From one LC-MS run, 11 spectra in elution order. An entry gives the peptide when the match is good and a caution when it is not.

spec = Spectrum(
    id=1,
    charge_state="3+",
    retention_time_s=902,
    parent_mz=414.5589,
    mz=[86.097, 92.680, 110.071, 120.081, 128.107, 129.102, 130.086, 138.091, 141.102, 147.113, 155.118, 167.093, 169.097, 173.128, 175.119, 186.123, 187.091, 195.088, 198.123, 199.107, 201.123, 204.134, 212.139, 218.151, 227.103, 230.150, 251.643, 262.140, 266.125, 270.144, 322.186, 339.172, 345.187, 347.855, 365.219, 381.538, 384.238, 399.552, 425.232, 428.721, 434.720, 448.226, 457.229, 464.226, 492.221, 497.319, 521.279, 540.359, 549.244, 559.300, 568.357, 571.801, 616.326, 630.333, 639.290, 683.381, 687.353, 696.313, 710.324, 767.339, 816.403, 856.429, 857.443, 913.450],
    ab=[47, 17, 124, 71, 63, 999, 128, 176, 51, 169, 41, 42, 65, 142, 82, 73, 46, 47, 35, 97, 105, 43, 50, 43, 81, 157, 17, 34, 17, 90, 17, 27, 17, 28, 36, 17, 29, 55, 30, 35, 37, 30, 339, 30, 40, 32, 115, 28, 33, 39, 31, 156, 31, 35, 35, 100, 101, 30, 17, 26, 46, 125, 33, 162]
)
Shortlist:
1) VTKPEAGH(+57.02)FAK (0.65)
2) VTKPE(+57.02)AGHFAK (0.10)
Measured neutral mass: 1240.655 Da
Annotated peaks under the best match:
m/z 129.102: y1-H2O
m/z 457.229: y8++
m/z 147.113: y1
m/z 913.450: y8
m/z 571.801: y10++
m/z 173.128: a2
m/z 130.086: y1-NH3
m/z 110.071: immonium H
m/z 521.279: y9++
m/z 201.123: b2
m/z 687.353: y6
m/z 683.381: b7
m/z 120.081: immonium F
m/z 816.403: y7
m/z 218.151: y2
m/z 559.300: y4
m/z 365.219: y3
m/z 549.244: int. PEAGH(+57.02)
m/z 616.326: y5
m/z 448.226: y8-H2O++
m/z 696.313: int. PEAGH(+57.02)F
m/z 347.855: y9+++
m/z 381.538: y10+++

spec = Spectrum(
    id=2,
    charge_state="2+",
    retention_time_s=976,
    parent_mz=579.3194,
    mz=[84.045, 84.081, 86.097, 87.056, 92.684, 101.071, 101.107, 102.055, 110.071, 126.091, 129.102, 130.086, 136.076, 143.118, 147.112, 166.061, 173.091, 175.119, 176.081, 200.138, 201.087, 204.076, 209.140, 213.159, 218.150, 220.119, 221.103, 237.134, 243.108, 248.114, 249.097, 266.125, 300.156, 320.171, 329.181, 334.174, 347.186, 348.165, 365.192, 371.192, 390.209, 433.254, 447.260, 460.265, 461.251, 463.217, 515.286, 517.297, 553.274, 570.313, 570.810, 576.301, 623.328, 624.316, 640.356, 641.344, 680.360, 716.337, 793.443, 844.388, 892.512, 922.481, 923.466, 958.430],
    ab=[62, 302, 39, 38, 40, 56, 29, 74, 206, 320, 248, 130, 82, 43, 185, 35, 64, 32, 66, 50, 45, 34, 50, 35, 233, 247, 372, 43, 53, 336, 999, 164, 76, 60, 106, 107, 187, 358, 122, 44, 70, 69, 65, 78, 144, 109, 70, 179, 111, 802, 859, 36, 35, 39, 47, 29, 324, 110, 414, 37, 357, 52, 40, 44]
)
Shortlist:
1) QHVLYK(+42.01)EAK (0.40)
2) QHVIYK(+42.01)EAK (0.40)
Measured neutral mass: 1156.624 Da
Annotated peaks under the best match:
m/z 249.097: b2-NH3
m/z 570.810: precursor-NH3++
m/z 570.313: precursor-H2O++
m/z 793.443: y6
m/z 348.165: b3-NH3
m/z 892.512: y7
m/z 248.114: b2-H2O
m/z 680.360: y5
m/z 126.091: immonium K(ac)-NH3
m/z 84.081: immonium K-NH3
m/z 129.102: y1-H2O
m/z 218.150: y2
m/z 110.071: immonium H
m/z 147.112: y1
m/z 517.297: y4
m/z 266.125: b2
m/z 461.251: b4-NH3
m/z 130.086: y1-NH3
m/z 365.192: b3
m/z 463.217: int. YK(+42.01)E
m/z 334.174: int. YK(+42.01)
m/z 329.181: y3-H2O
m/z 136.076: immonium Y
m/z 460.265: b4-H2O
m/z 300.156: int. K(+42.01)E
m/z 102.055: immonium E
m/z 515.286: y8++
m/z 447.260: int. LYK(+42.01)
m/z 173.091: int. EA-CO
m/z 84.045: immonium E-H2O
m/z 101.071: a1
m/z 922.481: b7-H2O
m/z 200.138: y2-H2O
m/z 209.140: int. HV-CO
m/z 201.087: int. EA
m/z 371.192: int. K(+42.01)EA
m/z 143.118: immonium K(ac)
m/z 237.134: int. HV
m/z 923.466: b7-NH3
m/z 624.316: b5-NH3
m/z 86.097: immonium L/I
m/z 576.301: int. LYK(+42.01)E
m/z 213.159: int. VL
m/z 623.328: b5-H2O
m/z 101.107: immonium K
m/z 641.344: b5

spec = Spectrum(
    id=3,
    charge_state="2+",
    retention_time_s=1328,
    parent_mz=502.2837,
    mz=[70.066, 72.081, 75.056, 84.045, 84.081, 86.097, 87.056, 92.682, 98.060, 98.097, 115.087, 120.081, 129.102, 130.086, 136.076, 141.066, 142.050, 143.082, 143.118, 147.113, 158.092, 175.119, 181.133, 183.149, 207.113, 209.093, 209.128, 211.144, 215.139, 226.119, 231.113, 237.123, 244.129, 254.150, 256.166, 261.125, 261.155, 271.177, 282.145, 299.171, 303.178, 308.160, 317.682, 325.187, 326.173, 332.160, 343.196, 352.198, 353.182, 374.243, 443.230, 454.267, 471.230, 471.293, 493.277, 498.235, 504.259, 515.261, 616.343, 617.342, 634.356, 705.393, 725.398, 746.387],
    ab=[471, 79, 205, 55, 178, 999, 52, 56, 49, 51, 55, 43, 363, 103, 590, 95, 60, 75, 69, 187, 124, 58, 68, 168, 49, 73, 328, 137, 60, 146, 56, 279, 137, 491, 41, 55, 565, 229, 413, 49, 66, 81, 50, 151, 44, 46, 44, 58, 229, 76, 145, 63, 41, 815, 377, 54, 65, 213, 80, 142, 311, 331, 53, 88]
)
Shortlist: no reliable match
Measured neutral mass: 1002.553 Da

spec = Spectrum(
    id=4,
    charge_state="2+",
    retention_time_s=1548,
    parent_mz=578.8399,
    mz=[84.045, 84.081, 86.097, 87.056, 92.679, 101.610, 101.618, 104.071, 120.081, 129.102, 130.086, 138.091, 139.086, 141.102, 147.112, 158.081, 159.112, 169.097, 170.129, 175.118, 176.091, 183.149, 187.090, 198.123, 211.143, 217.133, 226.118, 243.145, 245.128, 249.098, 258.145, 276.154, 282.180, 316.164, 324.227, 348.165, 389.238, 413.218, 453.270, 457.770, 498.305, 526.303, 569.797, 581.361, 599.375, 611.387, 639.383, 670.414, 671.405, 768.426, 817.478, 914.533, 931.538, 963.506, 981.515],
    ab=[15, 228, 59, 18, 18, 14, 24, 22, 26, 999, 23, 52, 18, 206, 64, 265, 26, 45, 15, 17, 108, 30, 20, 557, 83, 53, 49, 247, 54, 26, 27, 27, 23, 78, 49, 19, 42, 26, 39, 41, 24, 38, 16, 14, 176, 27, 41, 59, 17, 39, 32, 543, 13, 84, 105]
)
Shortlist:
1) (+57.02)-GKPFAPLLEK (0.45)
2) GK(+57.02)PFAPLLEK (0.25)
Measured neutral mass: 1155.665 Da
Annotated peaks under the best match:
m/z 129.102: y1-H2O
m/z 914.533: y8
m/z 243.145: b2
m/z 84.081: immonium K-NH3
m/z 599.375: y5
m/z 316.164: int. PFA
m/z 147.112: y1
m/z 86.097: immonium L/I
m/z 670.414: y6
m/z 324.227: int. PLL
m/z 226.118: b2-NH3
m/z 389.238: y3
m/z 639.383: int. PFAPLL
m/z 457.770: y8++
m/z 453.270: int. PLLE
m/z 526.303: int. PFAPL
m/z 817.478: y7
m/z 276.154: y2
m/z 258.145: y2-H2O
m/z 413.218: int. PFAP
m/z 120.081: immonium F
m/z 130.086: y1-NH3
m/z 282.180: int. APL
m/z 87.056: a1
m/z 84.045: immonium E-H2O
m/z 581.361: y5-H2O

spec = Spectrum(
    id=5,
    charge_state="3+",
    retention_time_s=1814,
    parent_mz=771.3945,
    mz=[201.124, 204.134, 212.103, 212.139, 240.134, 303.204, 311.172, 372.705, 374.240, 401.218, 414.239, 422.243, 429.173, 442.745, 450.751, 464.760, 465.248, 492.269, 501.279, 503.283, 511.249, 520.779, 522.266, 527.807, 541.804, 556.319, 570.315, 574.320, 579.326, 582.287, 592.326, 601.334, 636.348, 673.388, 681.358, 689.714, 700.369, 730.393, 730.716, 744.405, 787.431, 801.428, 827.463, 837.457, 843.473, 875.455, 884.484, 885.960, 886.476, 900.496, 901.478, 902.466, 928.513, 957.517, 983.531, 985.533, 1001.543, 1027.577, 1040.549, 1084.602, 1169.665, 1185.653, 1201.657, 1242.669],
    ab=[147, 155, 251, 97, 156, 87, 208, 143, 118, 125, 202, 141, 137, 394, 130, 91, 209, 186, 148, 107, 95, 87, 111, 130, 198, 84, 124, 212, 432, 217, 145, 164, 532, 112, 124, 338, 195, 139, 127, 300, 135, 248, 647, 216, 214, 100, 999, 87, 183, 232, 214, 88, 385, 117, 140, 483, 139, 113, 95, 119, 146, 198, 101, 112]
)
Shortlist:
1) (+57.02)-AGDQIQSGVDAAIKP(+15.99)GNTLPMR (0.20)
2) (+57.02)-AGDQIQSGVDAAIKPGNTLPM(+15.99)R (0.10)
3) AGD(+57.02)QIQSGVDAAIKPGNTLPM(+15.99)R (0.05)
Measured neutral mass: 2311.162 Da
Annotated peaks under the best match:
m/z 700.369: y13++
m/z 429.173: b4
m/z 885.960: y17++

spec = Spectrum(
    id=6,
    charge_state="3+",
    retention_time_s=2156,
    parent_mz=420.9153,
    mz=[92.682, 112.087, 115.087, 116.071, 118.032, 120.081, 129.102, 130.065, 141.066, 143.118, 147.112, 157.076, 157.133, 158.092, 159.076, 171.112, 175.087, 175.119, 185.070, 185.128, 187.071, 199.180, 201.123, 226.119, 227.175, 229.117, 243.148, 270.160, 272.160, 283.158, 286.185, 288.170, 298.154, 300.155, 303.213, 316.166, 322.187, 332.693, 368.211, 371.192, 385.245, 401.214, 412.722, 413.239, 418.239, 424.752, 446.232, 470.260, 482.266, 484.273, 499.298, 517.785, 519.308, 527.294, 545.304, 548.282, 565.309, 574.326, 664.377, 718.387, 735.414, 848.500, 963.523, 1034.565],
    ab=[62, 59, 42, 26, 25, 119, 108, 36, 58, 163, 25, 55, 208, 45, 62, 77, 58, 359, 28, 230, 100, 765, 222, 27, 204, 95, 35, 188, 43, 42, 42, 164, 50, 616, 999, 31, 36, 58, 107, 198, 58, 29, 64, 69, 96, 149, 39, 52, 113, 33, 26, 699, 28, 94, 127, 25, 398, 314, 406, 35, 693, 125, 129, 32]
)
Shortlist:
1) LIADIRLAGYR (0.40)
2) IAIDLAAVYRR (0.20)
Measured neutral mass: 1259.724 Da
Annotated peaks under the best match:
m/z 199.180: a2
m/z 517.785: y9++
m/z 735.414: y6
m/z 175.119: y1
m/z 574.326: y10++
m/z 227.175: b2
m/z 424.752: y7++
m/z 963.523: y8
m/z 848.500: y7
m/z 482.266: y8++
m/z 368.211: y6++
m/z 413.239: b4
m/z 112.087: immonium R-NH3
m/z 158.092: y1-NH3
m/z 718.387: y6-NH3
m/z 1034.565: y9

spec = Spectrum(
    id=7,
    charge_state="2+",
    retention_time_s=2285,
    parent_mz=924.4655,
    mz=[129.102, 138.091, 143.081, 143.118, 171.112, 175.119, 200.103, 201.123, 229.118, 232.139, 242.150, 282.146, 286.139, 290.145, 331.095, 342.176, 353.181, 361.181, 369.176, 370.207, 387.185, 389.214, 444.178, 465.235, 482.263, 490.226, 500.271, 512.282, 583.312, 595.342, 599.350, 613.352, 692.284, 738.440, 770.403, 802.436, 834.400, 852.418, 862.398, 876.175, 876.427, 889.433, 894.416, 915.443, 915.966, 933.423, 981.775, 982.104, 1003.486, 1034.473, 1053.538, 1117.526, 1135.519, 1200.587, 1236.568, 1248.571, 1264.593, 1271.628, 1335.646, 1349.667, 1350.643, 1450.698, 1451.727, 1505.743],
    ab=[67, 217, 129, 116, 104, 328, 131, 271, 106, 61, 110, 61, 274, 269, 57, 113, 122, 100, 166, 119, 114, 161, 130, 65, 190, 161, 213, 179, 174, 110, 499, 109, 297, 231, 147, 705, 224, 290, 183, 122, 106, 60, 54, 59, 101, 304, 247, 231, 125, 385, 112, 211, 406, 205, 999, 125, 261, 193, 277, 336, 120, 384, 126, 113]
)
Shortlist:
1) AAAQK(+42.01)AFNEM(+15.99)QPIVDR via the M+1 peak (0.99)
Calculated mass: 1845.9043 Da; Intensity explained: 27%; Measured neutral mass: 1846.916 Da (M+1 peak)
Annotated peaks:
m/z 599.350: y5
m/z 175.119: y1
m/z 1335.646: y11
m/z 290.145: y2
m/z 1264.593: y10
m/z 1117.526: y9
m/z 1271.628: y11-CH4SO
m/z 512.282: b5
m/z 583.312: b6
m/z 389.214: y3
m/z 143.081: b2
m/z 1248.571: b11
m/z 1003.486: y8
m/z 370.207: int. AQK(+42.01)
m/z 143.118: immonium K(ac)
m/z 1505.743: y12
m/z 342.176: b4
m/z 915.443: precursor-NH3++

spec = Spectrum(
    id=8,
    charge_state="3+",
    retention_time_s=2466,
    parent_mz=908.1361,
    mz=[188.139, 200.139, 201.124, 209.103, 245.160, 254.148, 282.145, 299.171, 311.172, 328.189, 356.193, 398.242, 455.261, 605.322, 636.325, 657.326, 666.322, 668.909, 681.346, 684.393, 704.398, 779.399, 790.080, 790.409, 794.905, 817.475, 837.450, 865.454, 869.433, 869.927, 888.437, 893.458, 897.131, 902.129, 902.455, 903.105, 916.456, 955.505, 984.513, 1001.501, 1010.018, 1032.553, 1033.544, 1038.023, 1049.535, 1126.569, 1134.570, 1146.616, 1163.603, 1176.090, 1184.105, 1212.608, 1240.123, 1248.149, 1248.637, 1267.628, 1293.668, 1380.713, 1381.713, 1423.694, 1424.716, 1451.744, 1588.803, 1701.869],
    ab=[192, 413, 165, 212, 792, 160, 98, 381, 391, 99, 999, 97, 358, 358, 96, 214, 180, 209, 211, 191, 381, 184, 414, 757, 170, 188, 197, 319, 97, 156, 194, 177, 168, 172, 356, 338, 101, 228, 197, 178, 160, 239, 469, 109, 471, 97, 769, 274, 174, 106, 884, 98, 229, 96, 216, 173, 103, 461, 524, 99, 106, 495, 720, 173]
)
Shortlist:
1) KQVWDGVAHIHASFNNTIVTITDR (0.75)
Measured neutral mass: 2721.386 Da
Annotated peaks:
m/z 1184.105: y21++
m/z 1588.803: y14
m/z 1381.713: y12 13C
m/z 1451.744: y13
m/z 1033.544: y19++
m/z 1380.713: y12
m/z 704.398: y6
m/z 605.322: y5
m/z 902.455: precursor-NH3+++
m/z 1146.616: y10
m/z 1032.553: y9
m/z 955.505: y17++
m/z 657.326: b5
m/z 817.475: y7
m/z 1001.501: b18-NH3++
m/z 1701.869: y15
m/z 902.129: precursor-H2O+++
m/z 794.905: y14++
m/z 1010.018: b18++
m/z 1293.668: y11
m/z 636.325: b11++

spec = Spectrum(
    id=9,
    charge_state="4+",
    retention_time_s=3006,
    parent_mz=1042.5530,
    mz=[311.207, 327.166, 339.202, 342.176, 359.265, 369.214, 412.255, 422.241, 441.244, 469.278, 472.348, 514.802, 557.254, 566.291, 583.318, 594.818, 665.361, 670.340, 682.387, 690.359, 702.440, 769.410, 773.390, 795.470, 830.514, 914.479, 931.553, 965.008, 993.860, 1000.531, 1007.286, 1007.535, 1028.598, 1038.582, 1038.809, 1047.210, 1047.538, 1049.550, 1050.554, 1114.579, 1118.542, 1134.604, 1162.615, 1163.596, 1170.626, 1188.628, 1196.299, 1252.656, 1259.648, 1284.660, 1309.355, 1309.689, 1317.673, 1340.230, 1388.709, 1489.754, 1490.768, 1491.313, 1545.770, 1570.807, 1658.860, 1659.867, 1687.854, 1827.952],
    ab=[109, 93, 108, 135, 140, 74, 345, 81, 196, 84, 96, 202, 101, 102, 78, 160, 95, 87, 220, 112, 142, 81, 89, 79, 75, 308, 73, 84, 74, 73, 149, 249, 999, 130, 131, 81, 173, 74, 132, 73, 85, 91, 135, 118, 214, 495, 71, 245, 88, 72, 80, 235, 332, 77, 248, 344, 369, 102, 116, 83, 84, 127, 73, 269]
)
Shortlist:
1) AAVK(+42.01)GNVINLSLGFSHPVDHQLPAGITAEC(+57.02)PTQTEIVLK (0.40)
Measured neutral mass: 4166.183 Da
Annotated peaks:
m/z 1028.598: y9
m/z 1188.628: y10
m/z 1490.768: y13 13C
m/z 412.255: b4
m/z 1489.754: y13
m/z 1317.673: y11
m/z 914.479: y17++
m/z 1827.952: y17
m/z 1388.709: y12
m/z 1252.656: y35+++
m/z 1309.689: y36+++ 13C
m/z 682.387: b7
m/z 1170.626: b22++
m/z 514.802: y9++
m/z 441.244: int. VK(+42.01)GN
m/z 1047.538: b30+++ 13C
m/z 594.818: y10++
m/z 702.440: y6
m/z 359.265: y3
m/z 1162.615: y32+++
m/z 342.176: int. K(+42.01)GN
m/z 1659.867: y15
m/z 690.359: int. PVDHQL
m/z 339.202: int. QLP
m/z 566.291: b6-NH3
m/z 557.254: int. PTQTE
m/z 472.348: y4
m/z 665.361: b7-NH3
m/z 327.166: int. PTQ
m/z 670.340: int. PTQTEI
m/z 469.278: b5
m/z 1047.210: b30+++
m/z 1309.355: y36+++
m/z 795.470: b8
m/z 583.318: b6
m/z 993.860: b29+++
m/z 931.553: y8

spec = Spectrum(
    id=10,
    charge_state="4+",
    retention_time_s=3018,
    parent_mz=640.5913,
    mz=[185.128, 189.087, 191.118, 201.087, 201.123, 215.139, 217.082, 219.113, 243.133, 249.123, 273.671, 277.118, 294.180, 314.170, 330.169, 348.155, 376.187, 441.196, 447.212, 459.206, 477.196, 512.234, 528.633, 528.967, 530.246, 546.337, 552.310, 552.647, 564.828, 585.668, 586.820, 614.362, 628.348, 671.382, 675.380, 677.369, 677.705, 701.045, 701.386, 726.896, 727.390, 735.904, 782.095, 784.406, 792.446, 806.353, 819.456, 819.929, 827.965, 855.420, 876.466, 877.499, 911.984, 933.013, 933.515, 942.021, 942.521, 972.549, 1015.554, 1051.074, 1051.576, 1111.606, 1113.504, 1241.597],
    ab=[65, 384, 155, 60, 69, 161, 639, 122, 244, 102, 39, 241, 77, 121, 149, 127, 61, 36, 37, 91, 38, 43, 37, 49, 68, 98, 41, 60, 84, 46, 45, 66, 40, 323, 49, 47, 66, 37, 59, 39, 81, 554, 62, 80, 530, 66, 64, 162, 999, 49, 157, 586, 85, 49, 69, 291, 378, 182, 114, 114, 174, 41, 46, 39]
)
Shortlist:
1) SELEAFEVALENVRPTVEVK(+57.02)SR (0.70)
Measured neutral mass: 2558.336 Da
Annotated peaks:
m/z 827.965: y14++
m/z 217.082: b2
m/z 877.499: y15++
m/z 735.904: y12++
m/z 792.446: y13++
m/z 189.087: a2
m/z 942.521: y16++ 13C
m/z 671.382: y11++
m/z 942.021: y16++
m/z 243.133: int. EL
m/z 277.118: int. FE
m/z 972.549: y8
m/z 1051.576: y18++ 13C
m/z 215.139: int. EL-CO
m/z 191.118: int. AF-CO
m/z 330.169: b3
m/z 348.155: int. EAF
m/z 219.113: int. AF
m/z 314.170: int. LEA
m/z 1051.074: y18++
m/z 1015.554: y17++
m/z 249.123: int. FE-CO
m/z 546.337: y4
m/z 459.206: b4
m/z 564.828: y9++
m/z 727.390: y12-NH3++
m/z 933.515: y16-NH3++
m/z 201.123: int. TV
m/z 530.246: b5
m/z 677.705: y17+++ 13C
m/z 806.353: b7
m/z 614.362: y10++
m/z 185.128: int. AL
m/z 819.456: y14-NH3++
m/z 376.187: int. FEV
m/z 201.087: int. EA
m/z 552.647: y14+++ 13C
m/z 701.386: y18+++ 13C
m/z 933.013: y16-H2O++
m/z 528.967: y13+++ 13C
m/z 675.380: y5
m/z 677.369: y17+++
m/z 512.234: b5-H2O
m/z 552.310: y14+++
m/z 628.348: y16+++
m/z 273.671: y4++
m/z 726.896: y12-H2O++
m/z 477.196: int. EAFE
m/z 701.045: y18+++
m/z 528.633: y13+++
m/z 441.196: b4-H2O

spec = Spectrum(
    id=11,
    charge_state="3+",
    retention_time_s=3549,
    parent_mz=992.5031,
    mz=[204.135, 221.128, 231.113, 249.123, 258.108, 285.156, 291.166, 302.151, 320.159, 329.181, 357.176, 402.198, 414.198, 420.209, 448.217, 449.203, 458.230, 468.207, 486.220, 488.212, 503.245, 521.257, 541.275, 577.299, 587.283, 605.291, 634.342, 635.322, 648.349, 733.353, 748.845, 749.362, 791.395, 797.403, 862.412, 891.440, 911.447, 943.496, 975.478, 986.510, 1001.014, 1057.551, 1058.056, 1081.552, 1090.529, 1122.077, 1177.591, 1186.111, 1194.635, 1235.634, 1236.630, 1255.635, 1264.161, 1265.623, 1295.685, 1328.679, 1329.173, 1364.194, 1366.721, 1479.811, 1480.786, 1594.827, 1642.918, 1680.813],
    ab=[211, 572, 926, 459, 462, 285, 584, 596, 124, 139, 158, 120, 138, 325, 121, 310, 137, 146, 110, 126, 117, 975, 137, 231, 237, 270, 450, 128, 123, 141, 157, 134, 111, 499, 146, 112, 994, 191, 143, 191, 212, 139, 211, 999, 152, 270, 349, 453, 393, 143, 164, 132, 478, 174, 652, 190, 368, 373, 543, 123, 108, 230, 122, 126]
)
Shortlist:
1) FTAEGVQEIDYKDIATLK(+42.01)NYITESGK (0.90)
Calculated mass: 2974.4811 Da; Intensity explained: 88%; Measured neutral mass: 2974.487 Da
Annotated peaks:
m/z 1081.552: y9
m/z 911.447: y8
m/z 521.257: y5
m/z 231.113: b2-H2O
m/z 1295.685: y11
m/z 302.151: b3-H2O
m/z 291.166: y3
m/z 221.128: a2
m/z 1366.721: y12
m/z 797.403: y7
m/z 1264.161: y22++
m/z 258.108: int. QE
m/z 249.123: b2
m/z 1186.111: y20++
m/z 634.342: y6
m/z 1194.635: y10
m/z 1364.194: y24++
m/z 1329.173: y23++ 13C
m/z 420.209: y4
m/z 449.203: b4
m/z 285.156: int. K(+42.01)N
m/z 1122.077: y19++
m/z 605.291: b6
m/z 587.283: b6-H2O
m/z 577.299: a6
m/z 1594.827: y14
m/z 1001.014: y17++
m/z 204.135: y2
m/z 1058.056: y18++ 13C
m/z 943.496: y16++
m/z 1328.679: y23++
m/z 357.176: int. VQE
m/z 748.845: b13++
m/z 975.478: b9
m/z 1235.634: y21++
m/z 733.353: b7
m/z 1057.551: y18++
m/z 414.198: int. EGVQ
m/z 541.275: y9++
m/z 1255.635: y22-NH3++
m/z 488.212: b5-H2O
m/z 1680.813: b15
m/z 320.159: b3
m/z 648.349: y11++
m/z 1479.811: y13
m/z 448.217: int. K(+42.01)NY
m/z 402.198: y4-H2O
m/z 503.245: y5-H2O
m/z 891.440: b16++
m/z 486.220: int. QEID

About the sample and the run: The sample: method: data-dependent acquisition. Cleaved with trypsin. The data were collected using HCD fragmentation.